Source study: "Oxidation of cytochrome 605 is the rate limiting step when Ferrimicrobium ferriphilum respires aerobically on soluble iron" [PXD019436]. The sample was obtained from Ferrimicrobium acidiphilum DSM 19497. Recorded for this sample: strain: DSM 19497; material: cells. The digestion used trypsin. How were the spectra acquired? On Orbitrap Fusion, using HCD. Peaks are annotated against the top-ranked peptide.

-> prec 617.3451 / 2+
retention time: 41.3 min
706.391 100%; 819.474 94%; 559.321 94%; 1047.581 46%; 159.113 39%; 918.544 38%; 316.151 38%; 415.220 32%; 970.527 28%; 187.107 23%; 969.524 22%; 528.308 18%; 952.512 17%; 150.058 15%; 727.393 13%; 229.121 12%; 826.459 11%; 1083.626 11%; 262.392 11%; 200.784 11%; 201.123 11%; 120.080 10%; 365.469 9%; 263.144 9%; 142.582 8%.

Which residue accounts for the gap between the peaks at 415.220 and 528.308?
The residue matching the gap of 113.088 is leucine or isoleucine (L/I), residue mass 113.084.

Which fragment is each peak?
F immonium = 120.080, a2+ = 159.113, b2+ = 187.107, int. SL = 201.123, int. VE = 229.121, b3+ = 316.151, b4+ = 415.220, b5+ = 528.308, y5+ = 559.321, y6+ = 706.391, y7+ = 819.474, y8+ = 918.544, y9+ = 1047.581

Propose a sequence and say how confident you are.
SVEVLFPSLSR (confidence 0.99)

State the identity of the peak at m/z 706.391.
m/z 706.391 = y6+; the last 6 residues (FPSLSR), charge 1+.

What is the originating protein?
Dihydrolipoyllysine-residue acetyltransferase component of pyruvate dehydrogenase complex (pdhC1, A0A0D8FWS1), residues 2 to 12.